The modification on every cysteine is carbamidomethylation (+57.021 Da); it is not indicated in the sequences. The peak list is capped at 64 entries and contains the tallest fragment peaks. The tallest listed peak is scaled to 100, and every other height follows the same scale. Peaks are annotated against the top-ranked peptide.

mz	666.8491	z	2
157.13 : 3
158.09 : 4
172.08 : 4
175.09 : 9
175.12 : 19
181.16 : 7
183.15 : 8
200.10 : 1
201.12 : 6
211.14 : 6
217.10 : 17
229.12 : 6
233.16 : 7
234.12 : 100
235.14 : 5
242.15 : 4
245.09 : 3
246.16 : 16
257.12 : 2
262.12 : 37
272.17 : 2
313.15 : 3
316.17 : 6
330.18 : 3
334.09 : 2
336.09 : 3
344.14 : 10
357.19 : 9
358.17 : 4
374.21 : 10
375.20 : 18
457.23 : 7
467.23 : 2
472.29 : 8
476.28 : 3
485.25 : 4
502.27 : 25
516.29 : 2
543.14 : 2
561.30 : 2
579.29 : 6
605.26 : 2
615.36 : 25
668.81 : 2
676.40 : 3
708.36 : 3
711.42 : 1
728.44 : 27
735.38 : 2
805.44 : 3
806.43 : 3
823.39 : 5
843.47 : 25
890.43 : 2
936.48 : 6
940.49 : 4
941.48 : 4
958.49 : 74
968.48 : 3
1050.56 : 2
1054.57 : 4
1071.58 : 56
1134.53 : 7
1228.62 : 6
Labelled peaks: {"y1 +R": 175.12, "y2 +A": 246.16, "y3 +Q": 374.21, "y4 +Q": 502.27, "y5 +L": 615.36, "y6 +L": 728.44, "y7 +D": 843.47, "y8 +D": 958.49, "y9 +I": 1071.58, "b2 +NF": 262.12, "b3 +I": 375.20, "b5 +DD": 605.26, "y1-NH3": 158.09, "y4-NH3": 485.25, "y6-NH3": 711.42, "y8-H2O": 940.49, "b2-NH3": 245.09, "b3-H2O": 357.19, "b3-NH3": 358.17, "b8-H2O": 941.48, "a2": 234.12, "internal QA": 200.10, "internal LQ": 242.15, "internal QQ": 257.12, "internal IDD": 344.14}
Best candidate: NFIDDLLQQAR
Assignment confidence: firm, 99%
Modifications: none; Calculated monoisotopic mass: 1331.6834 Da; Precursor mass error: +0.2 ppm; Bond coverage: 9 of 10; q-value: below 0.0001; Species: Ruegeria pomeroyi; Order not shown by the fragments: N1-F2
Probable co-eluting peptide: DLLDIKPLGKPVPIEEVESITSIR/4 at m/z 666.13, with b2 229.12, b4 457.23, y4 476.28, y6 676.40, y7 805.44

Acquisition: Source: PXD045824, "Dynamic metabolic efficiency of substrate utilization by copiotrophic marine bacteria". The study's record names Alteromonas macleodii and Ruegeria pomeroyi DSS-3. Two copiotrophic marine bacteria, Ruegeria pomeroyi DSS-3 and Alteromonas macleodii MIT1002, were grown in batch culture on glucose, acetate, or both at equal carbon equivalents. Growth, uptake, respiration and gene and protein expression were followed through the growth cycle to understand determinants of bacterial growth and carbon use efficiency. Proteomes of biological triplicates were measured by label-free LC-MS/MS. Sample details: strain: DSS-3; material: cells; medium: acetate. Digest: trypsin. The instrument in this experiment was Orbitrap Fusion.